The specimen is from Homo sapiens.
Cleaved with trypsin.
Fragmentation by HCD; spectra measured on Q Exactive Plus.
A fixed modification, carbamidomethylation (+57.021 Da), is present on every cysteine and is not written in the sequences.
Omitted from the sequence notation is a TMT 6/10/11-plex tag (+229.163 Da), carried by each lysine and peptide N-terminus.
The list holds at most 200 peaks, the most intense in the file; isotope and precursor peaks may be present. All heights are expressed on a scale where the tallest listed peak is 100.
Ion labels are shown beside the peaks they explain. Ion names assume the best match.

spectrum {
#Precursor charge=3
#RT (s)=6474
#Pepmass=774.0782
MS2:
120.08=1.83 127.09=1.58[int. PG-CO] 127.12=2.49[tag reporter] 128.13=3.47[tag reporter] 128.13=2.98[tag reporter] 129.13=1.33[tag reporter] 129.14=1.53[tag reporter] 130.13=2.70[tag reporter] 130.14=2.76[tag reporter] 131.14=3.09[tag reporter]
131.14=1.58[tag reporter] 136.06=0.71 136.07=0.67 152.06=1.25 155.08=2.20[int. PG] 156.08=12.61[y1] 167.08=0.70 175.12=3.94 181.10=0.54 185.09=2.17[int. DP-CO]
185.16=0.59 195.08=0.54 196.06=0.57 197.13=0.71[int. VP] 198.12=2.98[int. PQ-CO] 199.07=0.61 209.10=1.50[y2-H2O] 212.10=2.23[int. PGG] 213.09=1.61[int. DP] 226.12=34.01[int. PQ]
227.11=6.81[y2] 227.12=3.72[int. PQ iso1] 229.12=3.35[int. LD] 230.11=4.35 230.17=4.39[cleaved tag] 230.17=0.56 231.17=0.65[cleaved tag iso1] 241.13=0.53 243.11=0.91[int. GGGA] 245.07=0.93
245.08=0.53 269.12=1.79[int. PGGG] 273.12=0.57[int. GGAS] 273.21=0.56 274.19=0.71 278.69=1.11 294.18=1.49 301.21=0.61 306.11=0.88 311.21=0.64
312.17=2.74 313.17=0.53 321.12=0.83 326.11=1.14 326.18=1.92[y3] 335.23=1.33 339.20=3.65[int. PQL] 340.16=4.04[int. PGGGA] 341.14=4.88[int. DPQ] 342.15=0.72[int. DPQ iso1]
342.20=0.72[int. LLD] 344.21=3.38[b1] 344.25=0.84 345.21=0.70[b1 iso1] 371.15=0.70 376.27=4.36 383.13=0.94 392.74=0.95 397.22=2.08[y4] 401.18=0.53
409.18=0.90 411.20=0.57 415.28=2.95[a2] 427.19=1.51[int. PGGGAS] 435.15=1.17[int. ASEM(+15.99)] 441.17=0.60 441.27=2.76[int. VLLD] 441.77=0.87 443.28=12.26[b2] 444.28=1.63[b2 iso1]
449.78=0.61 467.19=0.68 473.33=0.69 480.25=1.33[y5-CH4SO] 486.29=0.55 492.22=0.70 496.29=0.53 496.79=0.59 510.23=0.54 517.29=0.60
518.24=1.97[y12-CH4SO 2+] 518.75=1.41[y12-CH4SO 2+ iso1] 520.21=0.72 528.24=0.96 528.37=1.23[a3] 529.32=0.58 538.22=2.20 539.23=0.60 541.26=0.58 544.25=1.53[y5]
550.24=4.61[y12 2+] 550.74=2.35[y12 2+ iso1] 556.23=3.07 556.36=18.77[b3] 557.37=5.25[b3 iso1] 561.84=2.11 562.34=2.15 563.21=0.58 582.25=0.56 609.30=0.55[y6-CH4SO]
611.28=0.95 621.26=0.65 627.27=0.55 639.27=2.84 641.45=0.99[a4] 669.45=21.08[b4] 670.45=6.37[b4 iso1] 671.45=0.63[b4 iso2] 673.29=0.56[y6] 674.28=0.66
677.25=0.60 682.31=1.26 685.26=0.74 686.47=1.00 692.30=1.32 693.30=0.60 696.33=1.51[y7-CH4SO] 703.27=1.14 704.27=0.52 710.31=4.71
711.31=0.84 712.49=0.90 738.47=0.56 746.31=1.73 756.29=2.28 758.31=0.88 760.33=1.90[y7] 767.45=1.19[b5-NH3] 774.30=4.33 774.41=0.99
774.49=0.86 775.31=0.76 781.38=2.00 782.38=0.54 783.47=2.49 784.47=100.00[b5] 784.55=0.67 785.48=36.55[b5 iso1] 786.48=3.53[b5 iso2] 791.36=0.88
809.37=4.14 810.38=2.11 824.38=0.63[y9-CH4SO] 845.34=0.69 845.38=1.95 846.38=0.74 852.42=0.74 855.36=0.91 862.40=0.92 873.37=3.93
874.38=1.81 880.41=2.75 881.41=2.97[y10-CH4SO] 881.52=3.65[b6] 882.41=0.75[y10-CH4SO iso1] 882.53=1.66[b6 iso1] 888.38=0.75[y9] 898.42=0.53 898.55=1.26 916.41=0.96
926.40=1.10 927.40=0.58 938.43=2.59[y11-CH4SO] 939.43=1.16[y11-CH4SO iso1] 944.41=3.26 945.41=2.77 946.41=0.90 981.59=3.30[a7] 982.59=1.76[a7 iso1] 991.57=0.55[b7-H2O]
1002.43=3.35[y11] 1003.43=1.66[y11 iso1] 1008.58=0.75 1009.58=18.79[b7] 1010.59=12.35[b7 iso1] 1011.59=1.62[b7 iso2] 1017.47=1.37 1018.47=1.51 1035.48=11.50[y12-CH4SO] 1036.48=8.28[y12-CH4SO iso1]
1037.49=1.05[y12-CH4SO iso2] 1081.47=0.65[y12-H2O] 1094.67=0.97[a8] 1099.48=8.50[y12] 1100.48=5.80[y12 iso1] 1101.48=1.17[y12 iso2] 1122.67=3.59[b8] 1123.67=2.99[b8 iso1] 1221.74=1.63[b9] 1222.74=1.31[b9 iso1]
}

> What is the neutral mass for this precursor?
Subtract 1.00728 from the m/z and multiply the result by 3: 2319.213 Da.

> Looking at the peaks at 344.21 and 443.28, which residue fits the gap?
Observed 99.07, residue mass 99.07, matched to valine (V).

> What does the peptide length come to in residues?
21 residues in total.

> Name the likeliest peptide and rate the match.
NVLLDPQLVPGGGASEM(+15.99)AVAH (0.99)

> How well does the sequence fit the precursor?
Taking 774.0771 as the calculated m/z, the error equals +1.4 ppm.

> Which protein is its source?
T-complex protein 1 subunit gamma (CCT3, P49368), residues 400 to 420.

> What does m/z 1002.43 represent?
The peak at m/z 1002.43 is the ion y11, which here means the last 11 residues (GGGASEMAVAH), charge 1+.